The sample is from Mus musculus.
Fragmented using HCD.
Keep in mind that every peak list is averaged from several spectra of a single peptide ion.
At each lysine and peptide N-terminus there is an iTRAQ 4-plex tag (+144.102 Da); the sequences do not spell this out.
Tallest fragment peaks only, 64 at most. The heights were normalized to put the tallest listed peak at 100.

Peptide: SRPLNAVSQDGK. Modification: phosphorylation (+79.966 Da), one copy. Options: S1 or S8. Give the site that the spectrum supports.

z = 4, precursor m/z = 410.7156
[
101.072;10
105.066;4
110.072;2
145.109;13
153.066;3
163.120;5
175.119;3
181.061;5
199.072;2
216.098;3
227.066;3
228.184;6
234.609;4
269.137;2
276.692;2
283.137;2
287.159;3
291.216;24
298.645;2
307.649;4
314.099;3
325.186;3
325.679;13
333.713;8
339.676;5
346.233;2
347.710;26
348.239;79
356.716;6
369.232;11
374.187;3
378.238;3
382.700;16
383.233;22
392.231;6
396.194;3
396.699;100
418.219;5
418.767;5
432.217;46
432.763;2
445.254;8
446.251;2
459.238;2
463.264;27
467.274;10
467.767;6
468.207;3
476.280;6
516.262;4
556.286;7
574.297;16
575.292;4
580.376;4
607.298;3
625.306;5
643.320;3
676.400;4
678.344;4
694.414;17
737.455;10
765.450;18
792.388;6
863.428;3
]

Fits S1, not S8: b5++ at 396.699, b6++ at 432.217 and b5 at 792.388. The location is S1: S[Phospho]RPLNAVSQDGK.

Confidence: 0.99
Peak annotations: 101.07 (immonium Q), 145.11 (cleaved tag), 216.10 (SQ internal), 234.61 (b2++), 283.14 (b3++), 287.16 (y4-H2O++), 291.22 (y1), 325.19 (PLN internal), 339.68 (b4++), 347.71 (b5-H3PO4++), 348.24 (y2), 383.23 (b6-H3PO4++), 396.70 (b5++), 432.22 (b6++), 432.76 (b7-H3PO4++), 445.25 (y3-H2O), 446.25 (y3-H2O isotope), 463.26 (y3), 468.21 (b2), 476.28 (b8-H3PO4++), 516.26 (b8-H2O++), 574.30 (y4-NH3), 575.29 (y4-NH3 isotope), 580.38 (b4-H3PO4), 678.34 (b4), 694.41 (b5-H3PO4), 765.45 (b6-H3PO4), 792.39 (b5), 863.43 (b6)